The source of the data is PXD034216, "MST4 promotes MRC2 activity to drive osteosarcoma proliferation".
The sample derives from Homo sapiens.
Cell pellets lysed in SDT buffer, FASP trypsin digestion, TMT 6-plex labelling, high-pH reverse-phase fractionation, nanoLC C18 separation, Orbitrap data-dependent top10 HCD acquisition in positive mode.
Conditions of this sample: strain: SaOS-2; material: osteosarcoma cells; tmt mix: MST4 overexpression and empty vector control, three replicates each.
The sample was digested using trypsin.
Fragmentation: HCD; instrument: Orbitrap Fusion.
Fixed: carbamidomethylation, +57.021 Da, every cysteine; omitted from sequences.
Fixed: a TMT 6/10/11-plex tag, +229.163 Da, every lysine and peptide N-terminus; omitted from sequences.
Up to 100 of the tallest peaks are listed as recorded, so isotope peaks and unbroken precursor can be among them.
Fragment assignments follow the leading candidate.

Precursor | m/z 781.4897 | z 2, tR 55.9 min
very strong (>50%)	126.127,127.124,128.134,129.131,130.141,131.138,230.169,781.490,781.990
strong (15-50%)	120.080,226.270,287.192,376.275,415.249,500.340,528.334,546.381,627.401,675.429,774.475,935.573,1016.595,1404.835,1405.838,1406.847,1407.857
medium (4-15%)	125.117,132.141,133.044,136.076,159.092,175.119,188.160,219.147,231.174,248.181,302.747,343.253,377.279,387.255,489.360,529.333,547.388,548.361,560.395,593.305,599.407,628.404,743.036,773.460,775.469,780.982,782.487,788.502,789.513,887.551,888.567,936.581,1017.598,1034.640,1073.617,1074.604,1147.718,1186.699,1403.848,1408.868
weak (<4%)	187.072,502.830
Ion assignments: y1 at 376.28; y2 at 489.36; y3 at 546.38; y4 at 675.43; y5 at 788.50; y6 at 935.57; y7 at 1034.64; y8 at 1147.72; b1 at 287.19; b2 at 415.25; b3 at 528.33; b4 at 627.40; b5 at 774.48; b6 at 887.55; b7 at 1016.60; b8 at 1073.62; b9 at 1186.70; a2 at 387.26; a3 at 500.34; a4 at 599.41; prec^2+ at 781.49; internal EG at 187.07; immonium F at 120.08; tag ion at 230.17; reporter ion at 126.13; reporter ion at 127.12; reporter ion at 128.13; reporter ion at 129.13; reporter ion at 130.14; reporter ion at 131.14; reporter ion isotope at 132.14; tag ion isotope at 231.17; y1 isotope at 377.28; b3 isotope at 529.33; y3 isotope at 547.39; b4 isotope at 628.40; prec^2+ isotope at 781.99; prec^2+ 2nd isotope at 782.49; y6 isotope at 936.58; b7 isotope at 1017.60
Proposed peptide: GQLVFLEGLK (99%)
Modified residues: only the fixed ones
Elemental formula: C68[13C]8H126N14[15N]2O18
Theoretical neutral mass: 1560.9645 Da
Matched intensity: 83%
Bonds covered: 9 of 9
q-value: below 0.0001
Neutral mass: 1560.965 Da
Order not shown by the fragments: none